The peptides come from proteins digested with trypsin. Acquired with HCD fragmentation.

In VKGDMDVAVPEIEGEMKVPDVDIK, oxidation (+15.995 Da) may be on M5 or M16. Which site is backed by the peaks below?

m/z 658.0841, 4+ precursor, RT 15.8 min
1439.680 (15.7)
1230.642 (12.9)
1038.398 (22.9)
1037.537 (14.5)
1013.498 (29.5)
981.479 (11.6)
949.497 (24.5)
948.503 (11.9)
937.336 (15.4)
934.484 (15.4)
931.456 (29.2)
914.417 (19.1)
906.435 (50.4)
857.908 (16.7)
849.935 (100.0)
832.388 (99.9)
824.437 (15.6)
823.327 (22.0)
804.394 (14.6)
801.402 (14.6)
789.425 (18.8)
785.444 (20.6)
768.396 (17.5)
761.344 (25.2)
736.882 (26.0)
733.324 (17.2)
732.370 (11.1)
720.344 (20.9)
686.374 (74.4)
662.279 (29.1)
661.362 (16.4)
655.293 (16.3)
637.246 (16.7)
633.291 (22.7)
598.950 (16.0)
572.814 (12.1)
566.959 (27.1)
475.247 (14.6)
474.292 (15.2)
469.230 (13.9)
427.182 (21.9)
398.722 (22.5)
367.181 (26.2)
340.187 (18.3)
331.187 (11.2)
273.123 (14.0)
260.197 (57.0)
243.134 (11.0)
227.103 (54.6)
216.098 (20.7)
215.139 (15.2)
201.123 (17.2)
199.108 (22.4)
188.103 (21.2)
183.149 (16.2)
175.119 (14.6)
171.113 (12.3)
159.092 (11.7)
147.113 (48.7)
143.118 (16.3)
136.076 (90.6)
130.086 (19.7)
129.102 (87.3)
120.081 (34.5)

VKGDM(ox)DVAVPEIEGEMKVPDVDIK, with M5 as the site. Looking at b8 at 832.388, y15(2+) at 849.935 and b9 at 931.456, the match is with M5, not with M16.

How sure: secure, 99%
Peak labels:
849.935  y15(2+)
832.388  b8
129.102  y1-H2O
686.374  y6
260.197  y2
147.113  y1
931.456  b9
662.279  b6
566.959  y15(3+)
736.882  y13(2+)
761.344  b7
427.182  PDVD internal
720.344  b14-NH3(2+)
785.444  y7
130.086  y1-NH3
340.187  PEI internal
655.293  PEIEGE internal
1439.680  b14-NH3
474.292  y4
804.394  a8
801.402  y14(2+)
469.230  PEIE internal
1230.642  y11